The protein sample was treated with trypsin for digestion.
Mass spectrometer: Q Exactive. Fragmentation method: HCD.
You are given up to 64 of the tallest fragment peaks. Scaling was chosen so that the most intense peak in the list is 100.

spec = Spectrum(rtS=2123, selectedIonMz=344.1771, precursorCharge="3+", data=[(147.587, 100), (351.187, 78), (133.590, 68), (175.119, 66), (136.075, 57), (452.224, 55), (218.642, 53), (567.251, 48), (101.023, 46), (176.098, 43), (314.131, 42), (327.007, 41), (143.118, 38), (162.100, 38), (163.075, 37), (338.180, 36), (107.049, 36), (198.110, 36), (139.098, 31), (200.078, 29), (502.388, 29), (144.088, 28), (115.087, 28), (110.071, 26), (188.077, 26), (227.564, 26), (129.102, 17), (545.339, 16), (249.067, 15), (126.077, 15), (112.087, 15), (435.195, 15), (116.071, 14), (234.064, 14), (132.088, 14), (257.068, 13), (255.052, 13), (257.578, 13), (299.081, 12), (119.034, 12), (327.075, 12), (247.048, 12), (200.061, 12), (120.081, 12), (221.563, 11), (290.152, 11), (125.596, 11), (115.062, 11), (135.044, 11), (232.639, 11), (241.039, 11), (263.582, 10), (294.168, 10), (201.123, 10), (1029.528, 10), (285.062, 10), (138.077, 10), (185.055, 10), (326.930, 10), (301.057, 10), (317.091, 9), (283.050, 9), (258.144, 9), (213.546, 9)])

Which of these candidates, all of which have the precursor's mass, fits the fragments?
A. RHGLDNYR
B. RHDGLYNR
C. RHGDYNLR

The peptide is RHGLDNYR (A). Counting the matched b and y ions gives 10 for A, 5 for B and 5 for C.

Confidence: confident
Ions assigned: y1 = 175.119, y2 = 338.180, y3 = 452.224, y4 = 567.251, b2 = 294.168, b2 2+ = 147.587, b3 = 351.187, b3 2+ = 176.098, b4 2+ = 232.639, b5 2+ = 290.152, y3-NH3 = 435.195, imm(H) = 110.071, imm(R-NH3) = 112.087, imm(Y) = 136.075